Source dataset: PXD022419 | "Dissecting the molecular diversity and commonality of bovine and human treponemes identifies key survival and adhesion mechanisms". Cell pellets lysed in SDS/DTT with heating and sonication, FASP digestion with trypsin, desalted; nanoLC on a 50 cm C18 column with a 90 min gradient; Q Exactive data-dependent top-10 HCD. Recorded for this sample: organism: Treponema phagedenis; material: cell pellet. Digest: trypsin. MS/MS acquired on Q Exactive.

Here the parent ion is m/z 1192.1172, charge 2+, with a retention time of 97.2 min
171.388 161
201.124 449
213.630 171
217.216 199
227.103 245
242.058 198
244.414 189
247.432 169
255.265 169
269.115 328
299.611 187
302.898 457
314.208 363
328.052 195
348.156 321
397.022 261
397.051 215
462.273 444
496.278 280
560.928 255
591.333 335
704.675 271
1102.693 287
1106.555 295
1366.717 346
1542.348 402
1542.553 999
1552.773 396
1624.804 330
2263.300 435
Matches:
- SLLAEFVAGEIFGESELLTETK	very likely
Modifications: none
Elemental formula: C108H171N23O37
Calculated mass: 2382.2206 Da
Precursor mass error: -0.3 ppm
Cleavages seen: 6 of 21
Neutral mass: 2382.220 Da
Residues whose order the peaks leave open: S1-L2, A4-A8, G9-E10, I11-F12, G13-L17, L18-K22
Peak labels: [(201.12, "b2"), (1552.77, "y14"), (314.21, "b3"), (1366.72, "y12"), (591.33, "y5"), (348.16, "int(AEF)"), (1106.56, "y10"), (496.28, "b5-H2O")]